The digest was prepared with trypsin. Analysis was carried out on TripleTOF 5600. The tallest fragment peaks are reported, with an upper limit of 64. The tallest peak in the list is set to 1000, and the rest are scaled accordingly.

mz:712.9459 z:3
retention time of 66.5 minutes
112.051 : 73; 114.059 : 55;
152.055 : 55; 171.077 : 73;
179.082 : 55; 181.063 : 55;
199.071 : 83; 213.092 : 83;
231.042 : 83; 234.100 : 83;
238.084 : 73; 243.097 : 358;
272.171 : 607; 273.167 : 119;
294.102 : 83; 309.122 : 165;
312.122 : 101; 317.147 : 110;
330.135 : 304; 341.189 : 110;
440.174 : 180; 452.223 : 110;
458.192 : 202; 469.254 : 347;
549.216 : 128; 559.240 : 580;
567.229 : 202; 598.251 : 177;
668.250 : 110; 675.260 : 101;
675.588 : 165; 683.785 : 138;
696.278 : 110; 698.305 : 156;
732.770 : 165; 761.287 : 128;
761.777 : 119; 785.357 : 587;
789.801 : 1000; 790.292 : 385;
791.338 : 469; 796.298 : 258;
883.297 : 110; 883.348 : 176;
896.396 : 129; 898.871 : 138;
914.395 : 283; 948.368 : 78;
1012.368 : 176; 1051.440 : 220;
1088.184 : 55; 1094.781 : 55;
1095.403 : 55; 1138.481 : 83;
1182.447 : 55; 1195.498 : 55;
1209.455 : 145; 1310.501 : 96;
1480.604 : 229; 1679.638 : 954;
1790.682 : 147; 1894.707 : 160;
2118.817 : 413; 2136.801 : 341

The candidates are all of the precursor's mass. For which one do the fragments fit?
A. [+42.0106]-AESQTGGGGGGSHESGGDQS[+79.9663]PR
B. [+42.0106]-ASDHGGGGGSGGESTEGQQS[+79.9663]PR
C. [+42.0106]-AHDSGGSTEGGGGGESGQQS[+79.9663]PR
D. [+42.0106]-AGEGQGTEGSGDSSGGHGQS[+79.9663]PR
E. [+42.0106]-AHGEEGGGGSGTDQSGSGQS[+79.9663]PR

Candidate A. The b and y ion matches total 14 for A, 2 for B, 2 for C, 3 for D and 3 for E.

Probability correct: 0.99
Interpreted peaks: 243.10 b2, 272.17 y2, 312.12 b3-H2O, 317.15 int. SQT, 330.14 b3, 341.19 y3-H3PO4, 440.17 b4-H2O, 458.19 b4, 469.25 y4-H3PO4, 549.22 y4-H2O, 559.24 b5, 567.23 y4, 598.25 b6-H2O, 675.26 y21 3+, 683.79 y15-H3PO4 2+, 732.77 y15 2+, 761.29 y16 2+, 785.36 y8-H3PO4, 789.80 y17 2+, 791.34 y18-H3PO4 2+, 796.30 y7, 883.35 y8, 898.87 y20-H3PO4 2+, 914.40 y9-H3PO4, 1012.37 y9, 1051.44 y10-H3PO4, 1138.48 y11-H3PO4, 1195.50 y12-H3PO4, 1480.60 y17-H3PO4, 1679.64 y18, 1790.68 y19-NH3, 1894.71 y20